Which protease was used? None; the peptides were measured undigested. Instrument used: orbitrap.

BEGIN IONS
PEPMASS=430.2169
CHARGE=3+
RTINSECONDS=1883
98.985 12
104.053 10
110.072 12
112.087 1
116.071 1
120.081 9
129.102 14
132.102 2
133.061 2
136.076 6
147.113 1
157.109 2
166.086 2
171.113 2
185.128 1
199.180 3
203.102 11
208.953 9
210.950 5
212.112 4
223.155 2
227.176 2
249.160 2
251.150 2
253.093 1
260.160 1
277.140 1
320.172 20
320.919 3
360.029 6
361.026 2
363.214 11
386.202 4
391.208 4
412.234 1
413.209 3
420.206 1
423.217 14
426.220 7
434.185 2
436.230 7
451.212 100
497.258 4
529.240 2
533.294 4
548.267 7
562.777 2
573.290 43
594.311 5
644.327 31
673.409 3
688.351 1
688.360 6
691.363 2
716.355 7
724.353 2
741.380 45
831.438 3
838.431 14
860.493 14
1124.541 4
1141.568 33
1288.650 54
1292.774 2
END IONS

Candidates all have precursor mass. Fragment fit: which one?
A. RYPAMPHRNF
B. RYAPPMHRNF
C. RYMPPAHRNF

Select C (RYMPPAHRNF). Tally of matched b and y ions: 5 for A, 6 for B and 10 for C.

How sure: almost certain
Identified fragments: 104.05: imm(M) | 110.07: imm(H) | 112.09: imm(R-NH3) | 120.08: imm(F) | 136.08: imm(Y) | 166.09: y1+ | 320.17: b2+ | 423.22: a3+ | 434.19: b3-NH3+ | 436.23: y3+ | 451.21: b3+ | 548.27: b4+ | 573.29: y4+ | 644.33: y5+ | 688.36: a6+ | 716.36: b6+ | 724.35: y6-NH3+ | 741.38: y6+ | 838.43: y7+